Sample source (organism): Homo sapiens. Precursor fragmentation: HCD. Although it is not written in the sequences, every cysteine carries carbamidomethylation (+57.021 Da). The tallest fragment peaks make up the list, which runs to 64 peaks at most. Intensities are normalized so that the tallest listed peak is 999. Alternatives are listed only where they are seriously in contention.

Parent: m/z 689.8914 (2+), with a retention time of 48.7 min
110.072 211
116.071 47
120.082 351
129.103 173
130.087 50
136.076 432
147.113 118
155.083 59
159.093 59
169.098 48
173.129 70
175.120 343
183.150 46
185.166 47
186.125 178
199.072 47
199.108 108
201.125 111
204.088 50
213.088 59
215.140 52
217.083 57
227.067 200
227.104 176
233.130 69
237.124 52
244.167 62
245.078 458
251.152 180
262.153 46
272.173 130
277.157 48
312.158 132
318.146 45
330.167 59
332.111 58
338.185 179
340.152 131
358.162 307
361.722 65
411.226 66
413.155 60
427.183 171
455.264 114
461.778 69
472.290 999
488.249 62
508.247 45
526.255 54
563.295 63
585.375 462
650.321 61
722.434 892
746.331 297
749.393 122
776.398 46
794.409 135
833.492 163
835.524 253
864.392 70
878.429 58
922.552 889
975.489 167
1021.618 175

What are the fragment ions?
175.12 is y1 +R, 262.15 is y2 +S, 472.29 is y4 +PL, 585.38 is y5 +L, 722.43 is y6 +H, 361.72 is y6++, 835.52 is y7 +I, 922.55 is y8 +S, 461.78 is y8++, 1021.62 is y9 +V, 245.08 is b2 +ED, 358.16 is b3 +L, 794.41 is b7, 455.26 is y4-NH3, 227.07 is b2-H2O, 340.15 is b3-H2O, 526.26 is b5-H2O, 776.40 is b7-H2O, 217.08 is a2, 330.17 is a3, 173.13 is int(SI-CO), 201.13 is int(SI), 251.15 is int(IH), 338.19 is int(SIH), 110.07 is imm. H

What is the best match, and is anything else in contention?
EDLVSIHLPLSR [0.99]